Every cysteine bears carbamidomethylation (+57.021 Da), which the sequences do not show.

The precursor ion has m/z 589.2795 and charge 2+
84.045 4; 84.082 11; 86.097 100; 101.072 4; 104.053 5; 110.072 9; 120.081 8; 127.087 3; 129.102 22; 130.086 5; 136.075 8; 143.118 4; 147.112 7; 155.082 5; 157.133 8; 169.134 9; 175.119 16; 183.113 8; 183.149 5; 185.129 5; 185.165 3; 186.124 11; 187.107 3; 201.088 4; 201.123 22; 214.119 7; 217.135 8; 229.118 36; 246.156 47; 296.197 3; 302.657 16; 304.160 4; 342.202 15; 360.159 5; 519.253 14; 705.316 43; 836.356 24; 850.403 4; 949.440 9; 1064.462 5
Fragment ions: 175.12 = y1 +R; 246.16 = y2 +A; 519.25 = y5 +GTD; 705.32 = y7 +DA; 836.36 = y8 +M; 949.44 = y9 +L; 1064.46 = y10 +D; 229.12 = b2 +LD; 342.20 = b3 +L; 201.12 = a2; 360.16 = DLM internal; 86.10 = imm. L/I; 104.05 = imm. M
Match: LDLMDAGTDAR (confidence 0.99)
Modifications: none
Calculated monoisotopic mass: 1176.5445 Da
Precursor error: -0.0 ppm
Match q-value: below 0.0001
Protein: dynamin GTPase (EmuJ_000105900, A0A087VYT3)
Order not fixed by the main ion series: D5-A6, G7-D9

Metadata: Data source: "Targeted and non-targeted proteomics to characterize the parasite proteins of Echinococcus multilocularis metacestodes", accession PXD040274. Species: Echinococcus multilocularis. For digestion, trypsin was used. Fragmentation by HCD.